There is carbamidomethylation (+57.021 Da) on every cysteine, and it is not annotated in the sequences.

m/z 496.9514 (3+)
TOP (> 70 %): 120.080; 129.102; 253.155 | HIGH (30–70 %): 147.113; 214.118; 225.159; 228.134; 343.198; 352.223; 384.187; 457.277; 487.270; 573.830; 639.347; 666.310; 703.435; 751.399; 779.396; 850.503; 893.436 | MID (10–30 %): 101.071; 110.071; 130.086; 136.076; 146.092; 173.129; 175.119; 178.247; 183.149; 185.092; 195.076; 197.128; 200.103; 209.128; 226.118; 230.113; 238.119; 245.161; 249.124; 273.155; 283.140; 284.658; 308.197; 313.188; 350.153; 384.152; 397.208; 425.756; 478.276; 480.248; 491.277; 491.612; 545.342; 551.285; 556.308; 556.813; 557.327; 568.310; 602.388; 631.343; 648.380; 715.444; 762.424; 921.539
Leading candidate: KVDPQAFTDKLVK
Certainty: confident, 99%
Alternatives: none in contention
PTMs: none
Chemical formula: C68H113N17O20
Calculated monoisotopic mass: 1487.8348 Da
Explained intensity: 40%
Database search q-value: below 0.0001
Residues whose order the peaks leave open: K1-V2, P4-Q5, D9-V12
Fragment assignments: 147.113 (y1+ +K), 602.388 (y5+), 703.435 (y6+ +T), 352.223 (y6++), 850.503 (y7+ +F), 425.756 (y7++), 921.539 (y8+ +A), 573.830 (y10++ +PQ), 631.343 (y11++ +D), 343.198 (b3+ +KVD), 568.310 (b5+ +PQ), 284.658 (b5++), 639.347 (b6+ +A), 129.102 (y1-H2O+), 130.086 (y1-NH3+), 551.285 (b5-NH3+), 491.277 (p-NH3+++), 101.071 (immonium Q), 120.080 (immonium F), 491.612 (p-NH3+++ M+1)

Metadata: Sample source (organism): Prevotella intermedia ATCC 25611 = DSM 20706. Sample conditions: strain: ATCC 25611. For digestion, trypsin was used. Spectra from Orbitrap Fusion Lumos.